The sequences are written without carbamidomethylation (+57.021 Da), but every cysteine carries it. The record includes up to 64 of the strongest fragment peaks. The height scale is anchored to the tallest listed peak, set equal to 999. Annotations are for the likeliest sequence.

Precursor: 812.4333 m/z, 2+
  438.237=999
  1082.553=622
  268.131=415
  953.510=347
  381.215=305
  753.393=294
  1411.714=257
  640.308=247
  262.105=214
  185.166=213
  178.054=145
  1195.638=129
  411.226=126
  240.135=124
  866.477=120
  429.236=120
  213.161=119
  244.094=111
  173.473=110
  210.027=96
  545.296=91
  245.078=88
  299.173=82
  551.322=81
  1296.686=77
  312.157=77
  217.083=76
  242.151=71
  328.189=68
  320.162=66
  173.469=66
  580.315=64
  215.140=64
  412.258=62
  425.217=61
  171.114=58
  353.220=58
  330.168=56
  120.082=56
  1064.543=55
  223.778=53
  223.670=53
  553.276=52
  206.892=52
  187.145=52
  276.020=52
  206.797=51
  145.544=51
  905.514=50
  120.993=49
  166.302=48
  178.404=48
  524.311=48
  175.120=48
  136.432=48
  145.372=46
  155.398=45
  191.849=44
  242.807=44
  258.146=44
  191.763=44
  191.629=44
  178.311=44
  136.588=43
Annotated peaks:
y(1) +R	175.12
y(3) +SY	425.22
y(4) +Q	553.28
y(5) +S	640.31
y(6) +L	753.39
y(7) +I	866.48
y(8) +S	953.51
y(9) +E	1082.55
y(10) +I	1195.64
y(11) +T	1296.69
y(12) +D	1411.71
b(2) +LV	213.16
b(3) +D	328.19
b(4) +T	429.24
y(9)-H2O	1064.54
b(4)-H2O	411.23
b(5)-H2O	524.31
a(2)	185.17
internal DTI-H2O	312.16
internal DTI	330.17
Match: LVDTIESILSQSYR, probability 0.99
Modifications: none
Formula: C71H118N18O25
Theoretical neutral mass: 1622.8516 Da
Backbone bonds with an ion: 11 of 13
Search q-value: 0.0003
Protein's organism: Kuenenia stuttgartiensis
Observed mass: 1622.852 Da
Cleavage: one end was not made by the enzyme
Stretches of unproven order: L1-V2, S12-Y13

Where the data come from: Taxon: Candidatus Kuenenia stuttgartensis. French press lysis, SEC (Superdex 200, 100 mM ammonium bicarbonate), GAPDH internal standard, DTT/IAA, trypsin digestion, C18 desalting, nano-LC-MS/MS on Orbitrap Fusion, 60 min gradient. The sample: run type: fraction series; strain: CSTR1; material: cell extract; extract: size exclusion fraction F3 (0.5 mL); fraction: F3. Protein digestion was performed with trypsin. Instrument: Orbitrap Fusion (fragmentation by HCD).